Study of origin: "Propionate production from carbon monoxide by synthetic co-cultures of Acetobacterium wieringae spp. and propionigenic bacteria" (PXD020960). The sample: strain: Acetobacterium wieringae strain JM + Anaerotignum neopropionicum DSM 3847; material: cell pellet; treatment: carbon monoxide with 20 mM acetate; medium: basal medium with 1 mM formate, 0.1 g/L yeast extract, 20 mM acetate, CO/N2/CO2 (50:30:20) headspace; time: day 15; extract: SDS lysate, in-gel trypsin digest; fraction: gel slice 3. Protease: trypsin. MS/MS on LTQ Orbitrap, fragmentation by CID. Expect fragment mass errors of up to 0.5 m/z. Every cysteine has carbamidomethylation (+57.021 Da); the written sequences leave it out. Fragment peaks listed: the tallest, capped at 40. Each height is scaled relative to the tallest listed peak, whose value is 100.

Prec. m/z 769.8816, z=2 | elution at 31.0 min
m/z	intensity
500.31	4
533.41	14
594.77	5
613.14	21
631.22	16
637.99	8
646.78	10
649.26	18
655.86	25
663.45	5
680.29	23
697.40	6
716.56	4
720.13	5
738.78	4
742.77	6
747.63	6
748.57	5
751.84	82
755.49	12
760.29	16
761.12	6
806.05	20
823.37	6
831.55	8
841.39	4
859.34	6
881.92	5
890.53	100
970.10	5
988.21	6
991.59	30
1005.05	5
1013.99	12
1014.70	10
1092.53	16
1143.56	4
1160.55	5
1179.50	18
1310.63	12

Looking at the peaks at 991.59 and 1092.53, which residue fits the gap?
Between the peaks lies a gap of 100.94, matching threonine (T), for which the residue mass is 101.05.

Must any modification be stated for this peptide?
No, none.

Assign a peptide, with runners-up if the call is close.
1. VEMSTTPIFGGASNK | near certain, 99%

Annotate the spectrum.
y(6) = 533.41, b(6)-H2O = 631.22, y(13)-H2O^2+ = 646.78, b(6) = 649.26, y(13)^2+ = 655.86, y(7) = 680.29, b(8)-H2O = 841.39, b(8) = 859.34, y(9) = 890.53, y(10) = 991.59, y(11) = 1092.53, y(12) = 1179.50, y(13) = 1310.63

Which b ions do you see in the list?
b6 and b8.

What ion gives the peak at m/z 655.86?
The ion y(13)^2+ gives the peak at m/z 655.86; it corresponds to the last 13 residues (MSTTPIFGGASNK), charge 2+.